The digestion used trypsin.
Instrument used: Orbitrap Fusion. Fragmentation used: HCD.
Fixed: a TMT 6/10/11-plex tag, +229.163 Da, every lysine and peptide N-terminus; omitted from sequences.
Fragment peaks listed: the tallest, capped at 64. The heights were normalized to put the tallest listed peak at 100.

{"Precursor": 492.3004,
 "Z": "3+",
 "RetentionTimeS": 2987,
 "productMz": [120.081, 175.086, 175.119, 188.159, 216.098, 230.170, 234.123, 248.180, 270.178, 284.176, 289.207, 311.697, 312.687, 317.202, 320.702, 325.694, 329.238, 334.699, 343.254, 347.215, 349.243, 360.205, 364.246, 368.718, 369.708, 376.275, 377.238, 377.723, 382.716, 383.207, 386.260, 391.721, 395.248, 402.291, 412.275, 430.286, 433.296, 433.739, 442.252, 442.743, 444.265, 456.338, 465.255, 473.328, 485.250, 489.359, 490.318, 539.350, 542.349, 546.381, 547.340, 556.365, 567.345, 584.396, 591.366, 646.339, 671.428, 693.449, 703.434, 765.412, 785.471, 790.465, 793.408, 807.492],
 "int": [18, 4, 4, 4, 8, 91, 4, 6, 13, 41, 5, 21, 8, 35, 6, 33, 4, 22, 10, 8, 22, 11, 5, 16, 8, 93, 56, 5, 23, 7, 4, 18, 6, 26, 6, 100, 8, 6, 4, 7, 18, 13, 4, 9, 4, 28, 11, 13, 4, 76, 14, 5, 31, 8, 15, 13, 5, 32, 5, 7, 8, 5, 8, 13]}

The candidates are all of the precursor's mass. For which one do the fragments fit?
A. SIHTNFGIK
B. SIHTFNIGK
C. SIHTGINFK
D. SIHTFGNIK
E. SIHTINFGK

(A)

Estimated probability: 0.90
Fragment ions: 430.286 (b2), 376.275 (y1), 230.170 (whole tag), 546.381 (y3), 284.176 (b3++), 317.202 (b1), 325.694 (b4-H2O++), 693.449 (y4), 567.345 (b3), 489.359 (y2), 402.291 (a2), 382.716 (b5-H2O++), 334.699 (b4++), 120.081 (imm(F)), 391.721 (b5++), 807.492 (y5), 539.350 (a3), 216.098 (internal-TN), 765.412 (b5-NH3), 383.207 (b5-NH3++), 412.275 (b2-H2O), 790.465 (y5-NH3), 289.207 (a1), 465.255 (b6++), 485.250 (b7-NH3++)